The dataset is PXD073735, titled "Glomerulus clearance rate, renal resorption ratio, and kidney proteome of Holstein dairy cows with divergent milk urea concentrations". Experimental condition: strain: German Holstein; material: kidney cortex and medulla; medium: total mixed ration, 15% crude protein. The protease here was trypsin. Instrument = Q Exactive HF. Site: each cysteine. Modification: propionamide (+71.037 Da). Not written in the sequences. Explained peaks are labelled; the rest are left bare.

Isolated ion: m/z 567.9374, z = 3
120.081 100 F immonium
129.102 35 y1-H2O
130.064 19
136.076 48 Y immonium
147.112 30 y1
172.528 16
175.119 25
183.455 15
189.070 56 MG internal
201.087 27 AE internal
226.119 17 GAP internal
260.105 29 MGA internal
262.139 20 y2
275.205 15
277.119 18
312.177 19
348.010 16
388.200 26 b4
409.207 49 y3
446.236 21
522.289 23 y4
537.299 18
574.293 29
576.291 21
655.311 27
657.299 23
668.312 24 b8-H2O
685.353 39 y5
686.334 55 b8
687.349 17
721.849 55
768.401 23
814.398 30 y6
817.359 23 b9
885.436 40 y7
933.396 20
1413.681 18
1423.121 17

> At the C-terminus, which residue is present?
Lysine, symbol K.

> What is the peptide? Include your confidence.
KMGAPGSGMAEYLFDK
Conf.: confident, 99%

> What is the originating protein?
Ferritin heavy chain (FTH1, O46414), residues 158 to 173 (other genes whose proteins hold it: 3).

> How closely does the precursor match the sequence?
Since the calculated m/z is 567.9373, the error works out to +0.1 ppm.

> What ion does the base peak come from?
mz=120.081; ion=F immonium; description=the immonium ion of phenylalanine